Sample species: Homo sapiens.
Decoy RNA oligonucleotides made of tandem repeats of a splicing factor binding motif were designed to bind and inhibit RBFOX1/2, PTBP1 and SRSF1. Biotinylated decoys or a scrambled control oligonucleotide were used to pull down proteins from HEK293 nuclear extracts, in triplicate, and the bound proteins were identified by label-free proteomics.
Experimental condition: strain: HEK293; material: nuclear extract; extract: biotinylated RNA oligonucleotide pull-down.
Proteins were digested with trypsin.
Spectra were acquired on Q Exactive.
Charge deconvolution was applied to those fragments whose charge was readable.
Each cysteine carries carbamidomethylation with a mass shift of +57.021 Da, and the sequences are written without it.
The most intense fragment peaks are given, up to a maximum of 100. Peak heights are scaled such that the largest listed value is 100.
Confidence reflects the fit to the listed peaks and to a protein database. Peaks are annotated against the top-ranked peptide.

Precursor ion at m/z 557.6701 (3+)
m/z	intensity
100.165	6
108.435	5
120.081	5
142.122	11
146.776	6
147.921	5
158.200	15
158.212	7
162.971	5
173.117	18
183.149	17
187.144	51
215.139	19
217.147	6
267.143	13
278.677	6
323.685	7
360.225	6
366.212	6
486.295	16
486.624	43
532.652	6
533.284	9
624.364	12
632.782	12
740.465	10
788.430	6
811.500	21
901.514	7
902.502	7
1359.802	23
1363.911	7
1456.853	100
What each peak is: a2 = 187.14; b2 = 215.14; y5++ = 278.68; y3 = 360.23; y14+++ = 486.30; PLGQH internal = 533.28; y7 = 740.47; y8 = 811.50; y13 = 1359.80; y14 = 1456.85
Ranking:
* LTPLGQHLAALPVNVK, probability 90%
Chemical formula: C77H131N21O20 | Error: +0.3 ppm | Intensity explained: 53% | Source protein: ATP-dependent RNA helicase DHX29 (DHX29, Q7Z478) | Measured neutral mass: 1669.988 Da | Order not fixed by the main ion series: L1-T2, L4-L8, A10-L11, P12-V13, N14-K16